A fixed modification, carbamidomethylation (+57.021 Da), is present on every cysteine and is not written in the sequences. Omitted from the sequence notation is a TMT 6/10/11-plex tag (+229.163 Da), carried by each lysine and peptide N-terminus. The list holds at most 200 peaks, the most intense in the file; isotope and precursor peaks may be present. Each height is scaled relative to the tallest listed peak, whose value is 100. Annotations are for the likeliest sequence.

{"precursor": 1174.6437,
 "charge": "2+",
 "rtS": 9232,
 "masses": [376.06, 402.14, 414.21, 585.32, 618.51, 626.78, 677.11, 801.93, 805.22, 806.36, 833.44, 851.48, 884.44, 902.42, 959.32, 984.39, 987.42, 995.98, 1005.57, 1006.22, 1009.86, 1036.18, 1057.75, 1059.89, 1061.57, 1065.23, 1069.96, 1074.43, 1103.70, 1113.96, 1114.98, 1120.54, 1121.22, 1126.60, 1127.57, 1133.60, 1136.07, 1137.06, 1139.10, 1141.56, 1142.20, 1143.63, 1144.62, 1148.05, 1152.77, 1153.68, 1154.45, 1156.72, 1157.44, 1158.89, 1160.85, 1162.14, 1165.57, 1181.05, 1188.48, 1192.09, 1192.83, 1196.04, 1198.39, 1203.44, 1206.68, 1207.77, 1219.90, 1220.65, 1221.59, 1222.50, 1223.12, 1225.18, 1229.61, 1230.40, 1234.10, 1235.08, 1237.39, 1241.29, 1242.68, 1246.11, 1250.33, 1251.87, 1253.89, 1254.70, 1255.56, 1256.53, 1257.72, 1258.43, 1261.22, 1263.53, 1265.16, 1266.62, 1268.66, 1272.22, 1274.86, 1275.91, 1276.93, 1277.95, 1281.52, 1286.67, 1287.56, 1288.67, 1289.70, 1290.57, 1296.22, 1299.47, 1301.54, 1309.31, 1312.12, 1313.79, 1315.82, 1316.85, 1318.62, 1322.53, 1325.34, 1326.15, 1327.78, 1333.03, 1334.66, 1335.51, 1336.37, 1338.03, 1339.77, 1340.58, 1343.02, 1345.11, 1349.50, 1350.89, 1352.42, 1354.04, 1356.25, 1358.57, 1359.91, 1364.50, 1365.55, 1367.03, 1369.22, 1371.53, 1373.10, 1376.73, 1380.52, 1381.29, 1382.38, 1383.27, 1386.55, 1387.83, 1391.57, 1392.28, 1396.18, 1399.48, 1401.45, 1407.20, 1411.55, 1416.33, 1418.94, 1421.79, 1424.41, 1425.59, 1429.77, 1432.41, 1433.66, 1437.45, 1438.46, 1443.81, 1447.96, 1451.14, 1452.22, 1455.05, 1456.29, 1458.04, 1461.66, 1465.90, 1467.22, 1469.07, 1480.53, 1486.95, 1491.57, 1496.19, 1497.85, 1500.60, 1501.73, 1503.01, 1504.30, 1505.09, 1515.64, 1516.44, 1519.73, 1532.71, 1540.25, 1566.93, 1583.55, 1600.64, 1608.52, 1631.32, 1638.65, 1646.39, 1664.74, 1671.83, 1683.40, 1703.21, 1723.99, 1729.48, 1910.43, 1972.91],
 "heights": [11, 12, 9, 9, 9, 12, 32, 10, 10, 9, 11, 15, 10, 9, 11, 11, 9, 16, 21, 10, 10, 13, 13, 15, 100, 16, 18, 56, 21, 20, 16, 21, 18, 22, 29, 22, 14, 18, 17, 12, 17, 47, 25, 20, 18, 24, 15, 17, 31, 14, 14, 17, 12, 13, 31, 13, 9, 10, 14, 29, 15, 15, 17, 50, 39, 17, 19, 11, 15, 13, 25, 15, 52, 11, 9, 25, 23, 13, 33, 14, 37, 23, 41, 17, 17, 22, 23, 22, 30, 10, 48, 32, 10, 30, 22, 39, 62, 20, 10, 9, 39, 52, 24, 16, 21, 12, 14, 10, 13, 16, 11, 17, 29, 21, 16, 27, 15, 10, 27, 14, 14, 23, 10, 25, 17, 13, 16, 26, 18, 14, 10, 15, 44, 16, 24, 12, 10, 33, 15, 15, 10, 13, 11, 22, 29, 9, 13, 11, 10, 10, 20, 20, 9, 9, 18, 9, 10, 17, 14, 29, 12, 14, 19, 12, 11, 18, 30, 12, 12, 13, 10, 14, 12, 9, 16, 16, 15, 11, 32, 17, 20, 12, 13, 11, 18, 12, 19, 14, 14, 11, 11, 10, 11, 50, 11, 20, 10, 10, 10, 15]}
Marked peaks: [(851.48, "y5"), (1061.57, "y7"), (1274.86, "y9"), (1387.83, "y10"), (1671.83, "y13"), (402.14, "b2"), (677.11, "b4"), (1074.43, "b8"), (1188.48, "b9"), (1287.56, "b10"), (1972.91, "b16"), (585.32, "y3-H2O"), (1143.63, "y8-NH3"), (1257.72, "y9-NH3"), (833.44, "y5-H2O or b6"), (1165.57, "precursor-H2O(2+)"), (1144.62, "y8-NH3+i"), (1275.91, "y9+i"), (1288.67, "b10+i")]
Candidate sequences:
1. GDCDGVQINVPITFQVK 0.85
Chemical formula: C98[13C]8H172N24[15N]2O31S; Mass error: +5.0 ppm; Share of listed intensity explained: 17%; Bond coverage: 8 of 16; Precursor neutral mass: 2347.273 Da

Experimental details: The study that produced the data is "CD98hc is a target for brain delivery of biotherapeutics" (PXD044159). This one is from Homo sapiens. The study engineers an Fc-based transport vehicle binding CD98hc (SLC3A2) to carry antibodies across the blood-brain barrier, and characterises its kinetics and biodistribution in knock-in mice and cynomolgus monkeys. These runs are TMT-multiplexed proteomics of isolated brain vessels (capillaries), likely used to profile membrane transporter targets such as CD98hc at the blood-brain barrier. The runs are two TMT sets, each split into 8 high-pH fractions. Brain capillaries lysed in DDM buffer, sonicated, reduced/alkylated, TCA-precipitated, LysC/trypsin digested, TMT 10-plex labelled, pooled, high-pH reversed-phase fractionated into 8 fractions; LC-MS2/MS3 on Orbitrap Fusion. Proteins were cut into peptides with trypsin. MS instrument: Orbitrap Fusion | fragmentation: CID. Expect fragment mass errors of up to 0.5 m/z.